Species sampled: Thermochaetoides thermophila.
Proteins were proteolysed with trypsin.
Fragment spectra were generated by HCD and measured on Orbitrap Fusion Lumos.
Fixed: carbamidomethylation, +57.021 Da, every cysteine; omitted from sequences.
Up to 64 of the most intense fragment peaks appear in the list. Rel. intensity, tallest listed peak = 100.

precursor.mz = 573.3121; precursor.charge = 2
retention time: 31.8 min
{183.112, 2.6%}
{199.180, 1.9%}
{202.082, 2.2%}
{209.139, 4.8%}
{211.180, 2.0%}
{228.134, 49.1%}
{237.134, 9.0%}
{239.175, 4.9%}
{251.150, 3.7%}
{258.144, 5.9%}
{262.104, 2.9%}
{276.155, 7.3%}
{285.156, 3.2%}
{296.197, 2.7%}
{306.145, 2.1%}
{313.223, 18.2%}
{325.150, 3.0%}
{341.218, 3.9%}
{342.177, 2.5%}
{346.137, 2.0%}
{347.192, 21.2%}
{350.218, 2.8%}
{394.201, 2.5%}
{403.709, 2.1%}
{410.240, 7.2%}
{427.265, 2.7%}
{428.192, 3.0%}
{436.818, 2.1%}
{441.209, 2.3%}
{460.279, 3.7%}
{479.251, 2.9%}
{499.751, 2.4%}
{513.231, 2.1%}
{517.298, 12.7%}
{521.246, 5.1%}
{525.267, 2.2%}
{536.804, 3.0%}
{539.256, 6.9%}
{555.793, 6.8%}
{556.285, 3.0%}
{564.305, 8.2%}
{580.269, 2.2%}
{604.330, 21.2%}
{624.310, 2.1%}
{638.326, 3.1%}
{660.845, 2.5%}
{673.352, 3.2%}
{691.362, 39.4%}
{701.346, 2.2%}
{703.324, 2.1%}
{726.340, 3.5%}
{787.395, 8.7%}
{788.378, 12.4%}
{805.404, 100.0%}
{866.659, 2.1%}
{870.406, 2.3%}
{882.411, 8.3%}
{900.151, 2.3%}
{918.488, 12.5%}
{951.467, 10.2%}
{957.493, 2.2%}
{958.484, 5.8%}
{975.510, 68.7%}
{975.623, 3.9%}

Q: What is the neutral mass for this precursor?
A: Using (m/z − 1.00728) × 2, the mass is 1144.610 Da.

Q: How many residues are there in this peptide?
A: The peptide is 12 residues long.

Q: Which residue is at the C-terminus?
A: That is lysine (K).

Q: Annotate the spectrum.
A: 276.155: y2, 347.192: y3, 460.279: y4, 517.298: y5, 604.330: y6, 691.362: y7, 805.404: y8, 918.488: y9, 975.510: y10, 228.134: b3, 341.218: b4, 258.144: y2-H2O, 673.352: y7-H2O, 787.395: y8-H2O, 788.378: y8-NH3, 394.201: y8-H2O^2, 957.493: y10-H2O, 958.484: y10-NH3, 479.251: y10-H2O^2, 525.267: b6-NH3, 313.223: a4, 564.305: precursor-H2O^2, 202.082: int. NS, 285.156: int. GLN, 346.137: int. NSSG

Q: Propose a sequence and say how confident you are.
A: GLGLNSSGIAEK, near certain

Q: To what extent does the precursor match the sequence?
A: Using the theoretical m/z of 573.3117, one obtains an error of +0.7 ppm.